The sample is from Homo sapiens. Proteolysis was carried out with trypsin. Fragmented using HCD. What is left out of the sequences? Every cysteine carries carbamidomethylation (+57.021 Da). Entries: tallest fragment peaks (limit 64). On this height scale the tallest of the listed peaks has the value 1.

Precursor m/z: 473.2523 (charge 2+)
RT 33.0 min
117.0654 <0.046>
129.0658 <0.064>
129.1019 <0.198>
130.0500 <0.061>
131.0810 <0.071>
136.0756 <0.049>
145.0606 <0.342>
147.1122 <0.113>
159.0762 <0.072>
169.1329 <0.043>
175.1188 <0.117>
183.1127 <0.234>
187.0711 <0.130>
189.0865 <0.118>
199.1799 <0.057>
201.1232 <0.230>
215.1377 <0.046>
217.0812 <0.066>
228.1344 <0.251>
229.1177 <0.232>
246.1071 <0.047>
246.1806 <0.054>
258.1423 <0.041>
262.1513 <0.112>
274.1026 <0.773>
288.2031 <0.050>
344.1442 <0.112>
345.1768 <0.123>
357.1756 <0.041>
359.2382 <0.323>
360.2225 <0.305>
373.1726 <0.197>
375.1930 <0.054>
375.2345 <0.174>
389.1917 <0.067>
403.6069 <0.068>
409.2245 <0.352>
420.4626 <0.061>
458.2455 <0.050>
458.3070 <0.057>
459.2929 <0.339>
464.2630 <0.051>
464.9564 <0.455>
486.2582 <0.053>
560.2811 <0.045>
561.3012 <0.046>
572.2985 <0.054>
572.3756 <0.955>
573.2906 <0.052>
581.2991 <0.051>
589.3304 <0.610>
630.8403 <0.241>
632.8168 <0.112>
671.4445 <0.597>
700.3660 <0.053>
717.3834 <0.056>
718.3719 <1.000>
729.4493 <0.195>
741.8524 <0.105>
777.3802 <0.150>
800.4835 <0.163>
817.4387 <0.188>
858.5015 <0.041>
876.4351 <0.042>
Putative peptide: GAVEDVISR - 80%
Neutral mass: 944.490 Da
Fragment matches:
718.3719  y6
589.3304  y5
409.2245  y7^2+
228.1344  b3
817.4387  y7
375.2345  y3
175.1188  y1
344.1442  internal VED
262.1513  y2
129.0658  b2
572.2985  y5-NH3
700.3660  y6-H2O
357.1756  b4